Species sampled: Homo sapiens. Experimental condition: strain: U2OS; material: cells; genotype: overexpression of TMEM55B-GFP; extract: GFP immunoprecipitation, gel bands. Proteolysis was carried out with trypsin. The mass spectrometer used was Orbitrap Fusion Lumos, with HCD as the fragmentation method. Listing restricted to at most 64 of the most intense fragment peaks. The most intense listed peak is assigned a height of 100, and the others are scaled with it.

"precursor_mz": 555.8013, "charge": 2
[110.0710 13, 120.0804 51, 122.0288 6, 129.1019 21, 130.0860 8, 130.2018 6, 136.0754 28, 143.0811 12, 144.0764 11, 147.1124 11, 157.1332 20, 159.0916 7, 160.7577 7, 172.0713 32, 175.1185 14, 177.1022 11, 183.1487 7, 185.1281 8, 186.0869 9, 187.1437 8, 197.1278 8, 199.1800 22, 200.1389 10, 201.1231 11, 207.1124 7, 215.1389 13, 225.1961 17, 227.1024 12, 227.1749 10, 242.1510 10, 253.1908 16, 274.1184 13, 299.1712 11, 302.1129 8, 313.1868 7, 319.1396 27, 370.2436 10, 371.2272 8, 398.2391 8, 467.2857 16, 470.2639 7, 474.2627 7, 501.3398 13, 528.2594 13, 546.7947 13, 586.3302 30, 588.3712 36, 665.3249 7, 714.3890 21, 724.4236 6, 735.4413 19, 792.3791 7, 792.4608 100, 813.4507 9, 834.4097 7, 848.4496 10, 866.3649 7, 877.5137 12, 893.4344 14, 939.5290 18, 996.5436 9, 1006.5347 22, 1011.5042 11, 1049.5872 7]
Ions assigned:
147.1124 → y1
501.3398 → y4
588.3712 → y5
735.4413 → y6
792.4608 → y7
939.5290 → y8
470.2639 → y8(2+)
996.5436 → y9
172.0713 → b2
319.1396 → b3
129.1019 → y1-H2O
130.0860 → y1-NH3
370.2436 → y3-H2O
371.2272 → y3-NH3
302.1129 → b3-NH3
144.0764 → a2
546.7947 → precursor-H2O(2+)
120.0804 → imm F
Best match: NGFGFSLQLK
Estimated confidence: 0.99
Also possible: none
Formula: C52H79N13O14 | Calculated mass: 1109.5869 Da | Error: +1.0 ppm | Matched intensity: 43% | Backbone bonds with an ion: 7 of 9 | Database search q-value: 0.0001 | From protein: Protocadherin beta-8 (PCDHB8, Q9UN66) | Neutral mass: 1109.588 Da | Order taken from the database: L7-L9